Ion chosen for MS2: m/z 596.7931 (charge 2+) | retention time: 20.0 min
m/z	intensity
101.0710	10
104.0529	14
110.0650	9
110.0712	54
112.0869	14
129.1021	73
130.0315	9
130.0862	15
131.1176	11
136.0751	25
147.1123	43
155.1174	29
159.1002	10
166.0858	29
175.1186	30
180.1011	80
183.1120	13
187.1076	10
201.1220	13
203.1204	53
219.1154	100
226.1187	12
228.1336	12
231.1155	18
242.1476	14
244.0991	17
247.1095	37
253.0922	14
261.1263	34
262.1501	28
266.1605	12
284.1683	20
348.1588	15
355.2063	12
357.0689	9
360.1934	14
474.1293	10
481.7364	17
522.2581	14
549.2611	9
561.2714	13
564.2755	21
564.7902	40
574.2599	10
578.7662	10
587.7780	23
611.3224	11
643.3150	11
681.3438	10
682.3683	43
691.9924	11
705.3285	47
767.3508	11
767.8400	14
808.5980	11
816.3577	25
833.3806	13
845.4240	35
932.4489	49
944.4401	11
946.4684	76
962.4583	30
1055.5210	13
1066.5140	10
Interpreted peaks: 147.11 -> y1 +K, 284.17 -> y2 +H, 355.21 -> y3 +A, 611.32 -> y5 +QQ, 682.37 -> y6 +A, 845.42 -> y7 +Y, 946.47 -> y8 +T, 247.11 -> b2 +M(+15.99)V, 348.16 -> b3 +T, 129.10 -> y1-H2O, 130.09 -> y1-NH3, 266.16 -> y2-H2O, 183.11 -> b2-CH4SO, 219.12 -> a2, 564.79 -> parent-CH4SO++, 587.78 -> parent-H2O++, 101.07 -> immonium Q, 104.05 -> immonium M, 110.07 -> immonium H, 136.08 -> immonium Y
First choice: M(+15.99)VTYAQQAHK
Posterior probability: 99%
Precursor error: +0.8 ppm
Explained intensity: 44%
Cleavages seen: 7 of 9
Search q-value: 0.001
Order taken from the database: M1-V2

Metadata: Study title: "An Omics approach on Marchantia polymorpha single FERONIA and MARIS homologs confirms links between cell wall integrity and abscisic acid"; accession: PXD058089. Sample organism: Marchantia polymorpha. Peptides were generated by digestion with trypsin. Run on Q Exactive Plus, fragmented with HCD.